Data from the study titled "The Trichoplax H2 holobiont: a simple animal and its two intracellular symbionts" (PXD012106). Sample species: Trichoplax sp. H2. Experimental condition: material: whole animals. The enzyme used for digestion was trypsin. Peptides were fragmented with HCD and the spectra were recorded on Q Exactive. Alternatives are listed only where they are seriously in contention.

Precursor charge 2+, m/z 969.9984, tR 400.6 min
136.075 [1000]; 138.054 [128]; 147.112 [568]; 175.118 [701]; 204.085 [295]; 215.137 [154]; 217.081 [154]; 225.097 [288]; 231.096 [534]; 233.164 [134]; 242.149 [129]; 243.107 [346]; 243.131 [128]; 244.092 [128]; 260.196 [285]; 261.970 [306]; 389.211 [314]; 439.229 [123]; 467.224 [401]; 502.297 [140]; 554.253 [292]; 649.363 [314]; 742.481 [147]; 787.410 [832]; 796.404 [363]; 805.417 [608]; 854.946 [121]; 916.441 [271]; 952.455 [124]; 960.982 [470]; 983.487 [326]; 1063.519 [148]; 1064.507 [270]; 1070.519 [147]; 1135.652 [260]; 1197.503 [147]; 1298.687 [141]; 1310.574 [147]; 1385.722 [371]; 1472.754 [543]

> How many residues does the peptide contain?
16 residues in total.

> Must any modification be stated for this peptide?
No, none.

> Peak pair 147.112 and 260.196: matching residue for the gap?
A gap of 113.084 fits leucine or isoleucine (L/I), residue mass 113.084.

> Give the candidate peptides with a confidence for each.
TEVHSSYTEYLQQLLK
ID confidence: 0.99

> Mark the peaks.
m/z 136.075: immonium Y
m/z 147.112: y1
m/z 225.097: internal HS
m/z 231.096: b2
m/z 242.149: internal LQ
m/z 260.196: y2
m/z 439.229: a4
m/z 467.224: b4
m/z 554.253: b5
m/z 742.481: y6
m/z 796.404: y13-H2O++
m/z 805.417: y13++
m/z 854.946: y14++
m/z 960.982: prec-H2O++
m/z 1197.503: b10
m/z 1298.687: y10
m/z 1310.574: b11
m/z 1385.722: y11
m/z 1472.754: y12

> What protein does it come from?
Acyl-coenzyme A oxidase (TRIADDRAFT_64114, B3S2B5, Trichoplax adhaerens), residues 585 to 600.

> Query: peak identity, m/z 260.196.
m/z 260.196 represents y2, namely the last 2 residues (LK), charge 1+.

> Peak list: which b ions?
b2, b4, b5, b10 and b11.

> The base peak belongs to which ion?
The identity of the m/z 136.075 peak is immonium Y: the immonium ion of tyrosine.